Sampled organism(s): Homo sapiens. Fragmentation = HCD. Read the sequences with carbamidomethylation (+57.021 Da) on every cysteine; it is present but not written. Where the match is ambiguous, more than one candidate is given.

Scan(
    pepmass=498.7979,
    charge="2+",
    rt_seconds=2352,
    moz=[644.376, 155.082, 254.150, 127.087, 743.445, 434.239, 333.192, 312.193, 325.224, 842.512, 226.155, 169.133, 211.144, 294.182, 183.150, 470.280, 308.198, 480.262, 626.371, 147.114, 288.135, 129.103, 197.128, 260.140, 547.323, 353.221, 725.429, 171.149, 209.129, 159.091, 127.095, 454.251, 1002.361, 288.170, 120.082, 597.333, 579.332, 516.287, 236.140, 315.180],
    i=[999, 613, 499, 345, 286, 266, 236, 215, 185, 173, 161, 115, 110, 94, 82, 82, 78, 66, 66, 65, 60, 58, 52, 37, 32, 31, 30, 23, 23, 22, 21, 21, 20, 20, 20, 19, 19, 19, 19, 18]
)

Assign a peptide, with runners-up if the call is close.
GPVVPLTWK
Est. probability: 99%

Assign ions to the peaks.
a2 (127.087), y1-H2O (129.103), y1 (147.114), b2 (155.082), W immonium (159.091), internal PV-CO (169.133), internal PL-CO (183.150), internal PV (197.128), internal PL (211.144), a3 (226.155), b3-H2O (236.140), b3 (254.150), internal TW-CO (260.140), internal TW (288.135), internal PLT-H2O (294.182), internal PLT (312.193), y2-H2O (315.180), a4 (325.224), y2 (333.192), b4 (353.221), y3 (434.239), y4 (547.323), y5-H2O (626.371), y5 (644.376), y6-H2O (725.429), y6 (743.445), y7 (842.512)

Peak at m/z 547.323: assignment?
mz=547.323; ion=y4; description=the last 4 residues (LTWK), charge 1+